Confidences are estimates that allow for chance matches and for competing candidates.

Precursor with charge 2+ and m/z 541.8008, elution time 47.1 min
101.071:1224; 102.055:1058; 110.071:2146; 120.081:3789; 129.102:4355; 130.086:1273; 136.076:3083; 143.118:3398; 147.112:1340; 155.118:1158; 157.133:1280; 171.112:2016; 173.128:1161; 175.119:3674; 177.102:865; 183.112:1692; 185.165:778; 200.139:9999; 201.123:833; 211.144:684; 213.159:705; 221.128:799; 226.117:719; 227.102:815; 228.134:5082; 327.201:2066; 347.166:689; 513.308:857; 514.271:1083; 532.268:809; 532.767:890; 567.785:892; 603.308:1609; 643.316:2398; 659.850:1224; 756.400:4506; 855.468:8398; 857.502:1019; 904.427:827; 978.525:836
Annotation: 175.119 y1; 514.271 y5; 643.316 y6; 756.400 y7; 855.468 y8; 228.134 b2; 327.201 b3; 200.139 a2; 185.165 int IV-28; 213.159 int IV; 102.055 imm(E)
Peptide call: NIVLEANGPR
Match probability: 99%
Molecular formula: C46H79N15O15; Monoisotopic mass: 1081.5880 Da; Bonds covered: 5 of 9; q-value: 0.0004; Taxon: Marchantia polymorpha; Measured neutral mass: 1081.587 Da; Residues the ladder does not order: N1-I2, A6-P9

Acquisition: The sample under study is from Marchantia polymorpha. Peptides were generated by digestion with trypsin. Run on Q Exactive Plus, fragmented with HCD.